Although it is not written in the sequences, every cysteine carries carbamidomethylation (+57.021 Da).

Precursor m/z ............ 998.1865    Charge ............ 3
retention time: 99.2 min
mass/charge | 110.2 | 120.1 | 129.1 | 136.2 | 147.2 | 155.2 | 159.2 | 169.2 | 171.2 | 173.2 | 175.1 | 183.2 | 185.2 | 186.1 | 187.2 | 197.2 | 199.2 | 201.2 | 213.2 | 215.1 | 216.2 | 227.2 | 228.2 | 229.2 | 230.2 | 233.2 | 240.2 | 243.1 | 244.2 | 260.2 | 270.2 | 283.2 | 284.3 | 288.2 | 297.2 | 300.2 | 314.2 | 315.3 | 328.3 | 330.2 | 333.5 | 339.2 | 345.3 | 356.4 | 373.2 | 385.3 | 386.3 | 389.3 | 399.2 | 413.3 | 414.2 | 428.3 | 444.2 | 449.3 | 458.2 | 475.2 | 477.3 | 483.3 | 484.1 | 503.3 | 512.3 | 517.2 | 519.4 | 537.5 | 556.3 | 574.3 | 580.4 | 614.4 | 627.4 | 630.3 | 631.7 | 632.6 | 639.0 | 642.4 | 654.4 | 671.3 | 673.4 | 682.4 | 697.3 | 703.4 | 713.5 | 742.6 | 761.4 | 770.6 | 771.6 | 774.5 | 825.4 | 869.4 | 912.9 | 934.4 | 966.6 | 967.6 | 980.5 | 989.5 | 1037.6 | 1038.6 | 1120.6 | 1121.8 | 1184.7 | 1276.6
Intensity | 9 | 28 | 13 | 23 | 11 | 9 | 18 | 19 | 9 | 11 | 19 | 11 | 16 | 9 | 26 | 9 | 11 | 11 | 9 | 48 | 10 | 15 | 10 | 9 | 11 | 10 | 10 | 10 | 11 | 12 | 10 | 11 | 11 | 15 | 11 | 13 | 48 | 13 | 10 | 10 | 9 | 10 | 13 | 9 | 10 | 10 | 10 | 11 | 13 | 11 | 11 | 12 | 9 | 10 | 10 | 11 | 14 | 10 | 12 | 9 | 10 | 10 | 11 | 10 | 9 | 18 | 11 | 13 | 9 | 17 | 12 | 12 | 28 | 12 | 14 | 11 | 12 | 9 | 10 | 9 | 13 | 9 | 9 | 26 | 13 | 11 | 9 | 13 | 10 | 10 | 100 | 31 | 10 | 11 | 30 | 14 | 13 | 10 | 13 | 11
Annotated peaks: 136.2 -> Y immonium, 175.1 -> y(1), 187.2 -> a(2), 215.1 -> b(2), 270.2 -> y(2)-H2O, 288.2 -> y(2), 314.2 -> b(3), 345.3 -> y(3), 458.2 -> y(4), 477.3 -> b(4), 556.3 -> b(5)-H2O, 574.3 -> b(5), 642.4 -> y(6), 713.5 -> y(7), 742.6 -> y(15)(2+), 770.6 -> y(8), 771.6 -> y(8) isotope, 869.4 -> y(9), 966.6 -> y(10), 967.6 -> y(10) isotope, 1037.6 -> y(11), 1038.6 -> y(11) isotope, 1184.7 -> y(12)
Call: TLVYPANMTDSSTQLSVM(ox)APVGAALLGLR
Conf.: 60%
Lower-ranked matches: TLVYPANM(ox)TDSSTQLSVMAPVGAALLGLR 35%
The doubt is over which residue is modified.
Observed mass: 2991.538 Da

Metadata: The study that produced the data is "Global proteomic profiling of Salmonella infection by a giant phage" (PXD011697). The sample analysed here came from Salmonella phage SPN3US. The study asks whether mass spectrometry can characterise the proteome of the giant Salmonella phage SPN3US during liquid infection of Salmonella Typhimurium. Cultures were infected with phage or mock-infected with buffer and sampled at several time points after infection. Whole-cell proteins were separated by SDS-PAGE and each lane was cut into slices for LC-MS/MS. Conditions of this sample: material: cells; medium: M9CA medium with glucose. enzyme=trypsin. Spectra were acquired on Orbitrap Fusion Lumos. Fragment masses are of low resolution, good to about 0.5 m/z.